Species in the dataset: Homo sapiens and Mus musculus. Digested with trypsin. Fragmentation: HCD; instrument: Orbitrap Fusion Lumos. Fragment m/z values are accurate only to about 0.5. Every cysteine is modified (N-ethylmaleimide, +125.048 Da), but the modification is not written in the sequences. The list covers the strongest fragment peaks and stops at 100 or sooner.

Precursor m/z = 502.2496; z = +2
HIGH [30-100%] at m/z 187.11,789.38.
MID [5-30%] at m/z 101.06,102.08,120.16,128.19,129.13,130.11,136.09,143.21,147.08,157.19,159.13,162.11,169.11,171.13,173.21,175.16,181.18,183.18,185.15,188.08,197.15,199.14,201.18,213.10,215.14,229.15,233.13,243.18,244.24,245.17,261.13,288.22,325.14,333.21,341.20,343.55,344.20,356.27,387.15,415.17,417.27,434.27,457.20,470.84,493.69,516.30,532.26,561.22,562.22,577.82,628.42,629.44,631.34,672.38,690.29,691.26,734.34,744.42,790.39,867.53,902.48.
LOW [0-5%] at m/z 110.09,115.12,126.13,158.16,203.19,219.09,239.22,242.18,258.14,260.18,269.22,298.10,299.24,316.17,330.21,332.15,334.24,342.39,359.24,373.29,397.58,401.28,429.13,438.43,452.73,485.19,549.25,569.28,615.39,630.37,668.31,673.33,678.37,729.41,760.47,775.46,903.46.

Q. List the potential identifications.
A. {"TLVECWK": "almost certain"}

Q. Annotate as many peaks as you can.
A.
mz,ion
129.13,y1-H2O+
147.08,y1+
159.13,W immonium
187.11,a2+
197.15,b2-H2O+
215.14,b2+
316.17,y2-NH3+
333.21,y2+
561.22,y3+
562.22,y3+ isotope
690.29,y4+
691.26,y4+ isotope
789.38,y5+
790.39,y5+ isotope
902.48,y6+

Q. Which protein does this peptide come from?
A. DNA-dependent protein kinase catalytic subunit (PRKDC, P78527, Homo sapiens), residues 2240 to 2246 (shared; other genes: 1).

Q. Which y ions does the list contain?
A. y1, y2, y3, y4, y5 and y6.

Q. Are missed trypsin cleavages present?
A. None were missed.